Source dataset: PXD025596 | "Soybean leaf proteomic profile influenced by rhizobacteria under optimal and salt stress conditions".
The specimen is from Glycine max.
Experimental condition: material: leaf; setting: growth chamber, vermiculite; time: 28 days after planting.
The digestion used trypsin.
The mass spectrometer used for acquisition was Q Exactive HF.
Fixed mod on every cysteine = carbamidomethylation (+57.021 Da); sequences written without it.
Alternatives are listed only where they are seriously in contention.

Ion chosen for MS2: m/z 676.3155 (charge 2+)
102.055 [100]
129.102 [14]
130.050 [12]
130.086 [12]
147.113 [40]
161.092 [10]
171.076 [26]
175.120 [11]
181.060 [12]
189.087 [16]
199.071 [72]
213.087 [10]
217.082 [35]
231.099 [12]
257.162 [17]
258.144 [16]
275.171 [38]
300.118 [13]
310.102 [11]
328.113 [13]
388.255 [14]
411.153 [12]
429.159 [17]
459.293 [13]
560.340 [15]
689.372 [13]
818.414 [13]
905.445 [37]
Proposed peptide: ESETSEETALQK
Est. probability: 0.99
Modified residues: none | Bond coverage: 6 of 11
Peaks accounted for:
a1	102.06
y1-H2O	129.10
y1-NH3	130.09
y1	147.11
a2	189.09
b2-H2O	199.07
int ET-H2O	213.09
b2	217.08
int ET	231.10
y2-H2O	257.16
y2-NH3	258.14
y2	275.17
b3-H2O	328.11
y3	388.26
b4-H2O	429.16
y4	459.29
y5	560.34